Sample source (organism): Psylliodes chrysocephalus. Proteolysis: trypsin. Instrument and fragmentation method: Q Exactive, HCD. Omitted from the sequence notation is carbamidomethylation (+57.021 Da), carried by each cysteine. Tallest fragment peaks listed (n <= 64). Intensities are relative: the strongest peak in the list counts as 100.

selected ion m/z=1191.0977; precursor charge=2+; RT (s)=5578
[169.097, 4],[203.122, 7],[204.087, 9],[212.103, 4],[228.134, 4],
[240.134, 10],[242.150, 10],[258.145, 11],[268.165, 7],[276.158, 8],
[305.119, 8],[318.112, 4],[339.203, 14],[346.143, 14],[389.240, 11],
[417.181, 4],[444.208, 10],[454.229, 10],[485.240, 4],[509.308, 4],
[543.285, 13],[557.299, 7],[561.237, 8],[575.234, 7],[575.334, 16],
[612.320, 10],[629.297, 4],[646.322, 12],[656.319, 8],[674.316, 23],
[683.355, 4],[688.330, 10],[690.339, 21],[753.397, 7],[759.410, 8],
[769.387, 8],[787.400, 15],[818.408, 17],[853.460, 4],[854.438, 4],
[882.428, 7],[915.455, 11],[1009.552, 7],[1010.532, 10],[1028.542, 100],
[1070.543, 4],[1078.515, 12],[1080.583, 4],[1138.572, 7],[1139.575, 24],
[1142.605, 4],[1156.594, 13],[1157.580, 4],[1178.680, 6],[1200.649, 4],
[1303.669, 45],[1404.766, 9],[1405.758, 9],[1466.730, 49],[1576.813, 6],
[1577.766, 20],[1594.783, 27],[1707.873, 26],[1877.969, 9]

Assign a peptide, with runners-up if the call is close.
VMDASGLLQYFQPLQDWLEK
Certainty: secure, 99%

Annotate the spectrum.
276.158 is y2; 389.240 is y3; 690.339 is y5; 818.408 is y6; 1028.542 is y8; 1156.594 is y9; 1303.669 is y10; 1466.730 is y11; 1594.783 is y12; 1707.873 is y13; 854.438 is y13^2; 1877.969 is y15; 346.143 is b3; 417.181 is b4; 561.237 is b6; 674.316 is b7; 787.400 is b8; 915.455 is b9; 1078.515 is b10; 258.145 is y2-H2O; 557.299 is y4-H2O; 1010.532 is y8-H2O; 1138.572 is y9-H2O; 1139.575 is y9-NH3; 1577.766 is y12-NH3; 656.319 is b7-H2O; 769.387 is b8-H2O; 203.122 is a2; 646.322 is a7; 759.410 is a8; 242.150 is internal-LQ; 318.112 is internal-MDA; 339.203 is internal-QPL; 454.229 is internal-PLQD; 753.397 is internal-PLQDWL